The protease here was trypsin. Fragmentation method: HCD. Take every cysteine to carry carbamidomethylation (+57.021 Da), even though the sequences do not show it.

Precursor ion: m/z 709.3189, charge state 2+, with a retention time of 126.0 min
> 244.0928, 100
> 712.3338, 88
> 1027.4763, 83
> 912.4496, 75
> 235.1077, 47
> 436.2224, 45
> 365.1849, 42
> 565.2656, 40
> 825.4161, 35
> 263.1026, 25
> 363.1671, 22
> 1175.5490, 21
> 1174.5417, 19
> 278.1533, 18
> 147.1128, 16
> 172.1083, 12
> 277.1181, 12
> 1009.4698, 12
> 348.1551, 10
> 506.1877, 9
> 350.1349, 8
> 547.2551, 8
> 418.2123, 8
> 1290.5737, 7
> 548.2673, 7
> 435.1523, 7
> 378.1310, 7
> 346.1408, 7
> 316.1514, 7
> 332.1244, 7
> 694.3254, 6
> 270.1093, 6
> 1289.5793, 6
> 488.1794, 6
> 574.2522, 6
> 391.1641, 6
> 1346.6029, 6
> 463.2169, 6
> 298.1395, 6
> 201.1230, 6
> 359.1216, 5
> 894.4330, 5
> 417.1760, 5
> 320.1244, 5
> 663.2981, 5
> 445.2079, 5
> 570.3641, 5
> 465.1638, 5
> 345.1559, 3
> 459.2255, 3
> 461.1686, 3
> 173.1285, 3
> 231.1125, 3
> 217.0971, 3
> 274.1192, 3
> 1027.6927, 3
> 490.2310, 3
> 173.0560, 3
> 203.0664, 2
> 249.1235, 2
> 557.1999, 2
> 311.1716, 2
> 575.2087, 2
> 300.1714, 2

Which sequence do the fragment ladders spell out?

The precursor at m/z 709.3189 with charge 2+ has a neutral mass of 1416.623 Da.

Take water plus a proton (19.018) as the start and read the y series from the C-terminus:
y1 147.1128: +128.0950 = K
y2 278.1533: +131.0405 = M
y3 365.1849: +87.0316 = S
y4 436.2224: +71.0375 = A
y5 565.2656: +129.0432 = E
y6 712.3338: +147.0682 = F
y7 825.4161: +113.0823 = L/I
y8 912.4496: +87.0335 = S
y9 1027.4763: +115.0267 = D
y10 1174.5417: +147.0654 = F
y11 1289.5793: +115.0376 = D
y12 1346.6029: +57.0236 = G
MH+ minus the last y ion: 71.03 = A

Take a proton (1.007) as the start and read the b series from the N-terminus:
b(n) 244.0928: +243.0855 = possibly D + Q, or E + N, or G + W (order not shown)
b(n) 391.1641: +147.0713 = F
b(n) 506.1877: +115.0236 = D

The match is AGDFDSLFEASMK (calculated mass 1416.623 Da). These steps cannot tell L from I.

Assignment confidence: 0.99
Marked peaks:
147.1128,y1+
173.0560,internal-GD
173.1285,internal-SL-CO
201.1230,internal-SL
203.0664,internal-DS
235.1077,internal-DF-CO
244.0928,b3+
249.1235,internal-FE-CO
263.1026,internal-DF
277.1181,internal-FE
278.1533,y2+
298.1395,internal-DSL-H2O
316.1514,internal-DSL
320.1244,internal-GDF
332.1244,internal-FDS-H2O
348.1551,y3-NH3+
350.1349,internal-FDS
363.1671,a4+
365.1849,y3+
378.1310,internal-DFD
391.1641,b4+
418.2123,y4-H2O+
435.1523,internal-GDFD
436.2224,y4+
463.2169,internal-FDSL
465.1638,internal-DFDS
488.1794,b5-H2O+
506.1877,b5+
547.2551,y5-H2O+
565.2656,y5+
575.2087,b6-H2O+
694.3254,y6-H2O+
712.3338,y6+
825.4161,y7+
894.4330,y8-H2O+
912.4496,y8+
1009.4698,y9-H2O+
1027.4763,y9+
1174.5417,y10+
1175.5490,y10+ 13C
1289.5793,y11+
1290.5737,y11+ 13C
1346.6029,y12+